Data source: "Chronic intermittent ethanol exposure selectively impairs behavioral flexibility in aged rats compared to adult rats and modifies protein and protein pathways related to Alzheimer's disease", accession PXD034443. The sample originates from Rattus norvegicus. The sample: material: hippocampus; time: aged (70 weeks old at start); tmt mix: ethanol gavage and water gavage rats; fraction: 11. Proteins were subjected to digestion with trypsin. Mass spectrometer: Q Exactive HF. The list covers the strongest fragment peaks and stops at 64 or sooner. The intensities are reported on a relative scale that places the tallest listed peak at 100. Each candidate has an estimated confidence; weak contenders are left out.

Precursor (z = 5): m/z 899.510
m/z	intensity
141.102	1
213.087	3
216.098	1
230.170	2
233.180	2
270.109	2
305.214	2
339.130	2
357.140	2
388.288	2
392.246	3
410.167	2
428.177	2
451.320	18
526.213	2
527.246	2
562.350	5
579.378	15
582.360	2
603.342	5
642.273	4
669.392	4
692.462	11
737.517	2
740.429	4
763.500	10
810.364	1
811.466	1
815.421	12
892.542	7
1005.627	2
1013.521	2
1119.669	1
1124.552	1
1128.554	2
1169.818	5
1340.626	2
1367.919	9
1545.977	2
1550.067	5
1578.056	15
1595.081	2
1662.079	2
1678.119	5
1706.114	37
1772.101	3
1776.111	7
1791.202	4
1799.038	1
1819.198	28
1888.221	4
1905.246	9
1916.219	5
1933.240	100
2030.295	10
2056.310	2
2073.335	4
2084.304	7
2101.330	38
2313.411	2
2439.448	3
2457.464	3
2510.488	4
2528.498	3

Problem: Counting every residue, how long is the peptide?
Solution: 32 residues in total.

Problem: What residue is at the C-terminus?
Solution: Lysine [K].

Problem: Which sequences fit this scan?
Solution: [TMTpro]-K[TMTpro]K[TMTpro]PTPIQLNPAPDGSAVNGTSSAETNLEALQK[TMTpro]
Confidence in the match: 0.99

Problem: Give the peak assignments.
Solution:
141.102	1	none
213.087	3	int(PD)
216.098	1	int(TN)
230.170	2	none
233.180	2	none
270.109	2	int(PDG)
305.214	2	intact tag
339.130	2	none
357.140	2	int(PDGS)
388.288	2	none
392.246	3	none
410.167	2	none
428.177	2	int(PDGSA)
451.320	18	y1
526.213	2	none
527.246	2	int(PDGSAV)
562.350	5	y2-NH3
579.378	15	y2
582.360	2	none
603.342	5	none
642.273	4	none
669.392	4	none
692.462	11	y3
737.517	2	b1
740.429	4	none
763.500	10	y4
810.364	1	none
811.466	1	none
815.421	12	none
892.542	7	y5
1005.627	2	y6
1013.521	2	none
1119.669	1	y7
1124.552	1	none
1128.554	2	none
1169.818	5	b2
1340.626	2	none
1367.919	9	b4
1545.977	2	none
1550.067	5	a6
1578.056	15	b6
1595.081	2	none
1662.079	2	none
1678.119	5	a7
1706.114	37	b7
1772.101	3	none
1776.111	7	none
1791.202	4	a8
1799.038	1	none
1819.198	28	b8
1888.221	4	none
1905.246	9	a9
1916.219	5	b9-NH3
1933.240	100	b9
2030.295	10	b10
2056.310	2	none
2073.335	4	a11
2084.304	7	b11-NH3
2101.330	38	b11
2313.411	2	b13
2439.448	3	b15-H2O
2457.464	3	b15
2510.488	4	b16-H2O
2528.498	3	b16

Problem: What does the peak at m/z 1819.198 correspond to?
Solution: m/z 1819.198, ion b8, the first 8 residues (KKPTPIQL), charge 1+.